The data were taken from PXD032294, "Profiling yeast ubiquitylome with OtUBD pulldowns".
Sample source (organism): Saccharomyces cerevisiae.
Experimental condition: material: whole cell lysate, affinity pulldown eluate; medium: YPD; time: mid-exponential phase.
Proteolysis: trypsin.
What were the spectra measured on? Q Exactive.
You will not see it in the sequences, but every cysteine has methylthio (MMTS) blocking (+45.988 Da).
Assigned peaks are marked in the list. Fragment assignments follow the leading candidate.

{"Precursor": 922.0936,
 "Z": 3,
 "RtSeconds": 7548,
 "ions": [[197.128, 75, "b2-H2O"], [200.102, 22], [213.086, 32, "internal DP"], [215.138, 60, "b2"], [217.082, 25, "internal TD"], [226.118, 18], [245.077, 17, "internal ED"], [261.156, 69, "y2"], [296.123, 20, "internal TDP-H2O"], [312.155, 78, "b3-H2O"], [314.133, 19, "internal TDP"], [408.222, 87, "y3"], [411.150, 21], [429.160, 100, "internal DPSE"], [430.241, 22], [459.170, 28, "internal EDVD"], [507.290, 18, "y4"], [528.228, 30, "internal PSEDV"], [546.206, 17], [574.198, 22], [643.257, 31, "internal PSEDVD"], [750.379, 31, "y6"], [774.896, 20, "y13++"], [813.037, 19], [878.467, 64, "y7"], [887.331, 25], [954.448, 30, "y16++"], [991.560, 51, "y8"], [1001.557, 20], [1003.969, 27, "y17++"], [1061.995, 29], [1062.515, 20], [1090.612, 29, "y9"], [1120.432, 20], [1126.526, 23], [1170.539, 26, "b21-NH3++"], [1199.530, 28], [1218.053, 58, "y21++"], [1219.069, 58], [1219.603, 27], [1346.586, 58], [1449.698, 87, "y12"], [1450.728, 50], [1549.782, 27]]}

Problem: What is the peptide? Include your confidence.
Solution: LTDPSEDVDEDVDEDVLKENVFNK
Est. probability: 0.99
Next best: n/a

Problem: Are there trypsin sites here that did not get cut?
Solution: Missed cleavage count: 1; located after K18.